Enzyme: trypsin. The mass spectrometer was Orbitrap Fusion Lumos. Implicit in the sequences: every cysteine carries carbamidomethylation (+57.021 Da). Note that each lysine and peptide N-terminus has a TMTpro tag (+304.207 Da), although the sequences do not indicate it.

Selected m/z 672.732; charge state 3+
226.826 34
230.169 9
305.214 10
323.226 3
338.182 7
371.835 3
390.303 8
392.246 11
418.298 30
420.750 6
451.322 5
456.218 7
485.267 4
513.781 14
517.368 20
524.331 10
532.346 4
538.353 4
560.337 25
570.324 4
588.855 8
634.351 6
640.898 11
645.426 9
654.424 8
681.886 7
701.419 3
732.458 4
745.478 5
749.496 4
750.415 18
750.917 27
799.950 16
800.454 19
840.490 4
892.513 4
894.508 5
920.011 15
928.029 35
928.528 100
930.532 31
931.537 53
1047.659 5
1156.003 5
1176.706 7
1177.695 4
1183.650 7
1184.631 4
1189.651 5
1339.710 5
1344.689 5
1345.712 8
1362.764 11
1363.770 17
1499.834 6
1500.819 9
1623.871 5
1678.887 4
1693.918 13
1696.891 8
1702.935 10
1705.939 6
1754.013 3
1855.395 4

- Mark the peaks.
    749.496 y_4
  1047.659 y_7
  524.331 y_7²⁺
  1176.706 y_8
  588.855 y_8²⁺
  1362.764 y_10
  681.886 y_10²⁺
  1499.834 y_11
  750.415 y_11²⁺
  799.950 y_12²⁺
  418.298 b_1
  517.368 b_2
  654.424 b_3
  840.490 b_5
  420.750 b_5²⁺
  485.267 b_6²⁺
  513.781 b_7²⁺
  570.324 b_8²⁺
  634.351 b_9²⁺
  390.303 a_1
  305.214 intact tag
  750.917 y_11²⁺ isotope
  800.454 y_12²⁺ isotope
  1363.770 y_10 isotope

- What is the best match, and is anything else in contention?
  LVHGEEGLQAAKR
P(correct): 99%

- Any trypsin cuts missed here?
  Missed after K12; count 1.

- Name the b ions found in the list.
  b1, b2, b3, b5, b6, b7, b8 and b9.

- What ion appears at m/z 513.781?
  m/z 513.781, ion b_7²⁺, the first 7 residues (LVHGEEG), charge 2+.